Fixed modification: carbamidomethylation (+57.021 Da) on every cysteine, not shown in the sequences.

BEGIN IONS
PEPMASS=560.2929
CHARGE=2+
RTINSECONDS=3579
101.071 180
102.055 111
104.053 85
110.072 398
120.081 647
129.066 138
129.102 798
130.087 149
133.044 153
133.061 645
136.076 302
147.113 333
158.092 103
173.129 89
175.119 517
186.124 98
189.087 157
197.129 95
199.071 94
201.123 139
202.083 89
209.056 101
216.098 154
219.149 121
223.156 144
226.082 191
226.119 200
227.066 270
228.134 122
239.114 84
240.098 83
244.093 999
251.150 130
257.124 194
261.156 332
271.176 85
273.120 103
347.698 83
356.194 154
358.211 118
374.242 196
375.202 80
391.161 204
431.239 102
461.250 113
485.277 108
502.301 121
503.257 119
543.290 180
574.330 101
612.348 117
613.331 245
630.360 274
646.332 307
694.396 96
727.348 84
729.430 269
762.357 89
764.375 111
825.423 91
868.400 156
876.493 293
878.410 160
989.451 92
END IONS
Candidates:
  DQFVQQINK	very strong
Mods: none
Precursor error: -0.7 ppm
Matched intensity: 47%
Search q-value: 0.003
Precursor neutral mass: 1118.571 Da
Specificity: one end was not made by the enzyme
Order not shown by the fragments: D1-Q2
Assigned peaks: 244.093 [b2], 129.102 [y1-18], 120.081 [immonium F], 147.113 [y1], 261.156 [y2], 876.493 [y7], 630.360 [y5], 227.066 [b2-17], 729.430 [y6], 613.331 [y5-17], 391.161 [b3], 374.242 [y3], 226.082 [b2-18], 101.071 [immonium Q], 356.194 [internal VQQ], 216.098 [a2], 130.087 [y1-17], 502.301 [y4], 485.277 [y4-17], 375.202 [internal QFV]

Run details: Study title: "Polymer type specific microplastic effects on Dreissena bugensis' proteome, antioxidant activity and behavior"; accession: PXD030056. Derived from Dreissena rostriformis bugensis. Peptides were generated by digestion with trypsin. Data were collected on Q Exactive HF-X.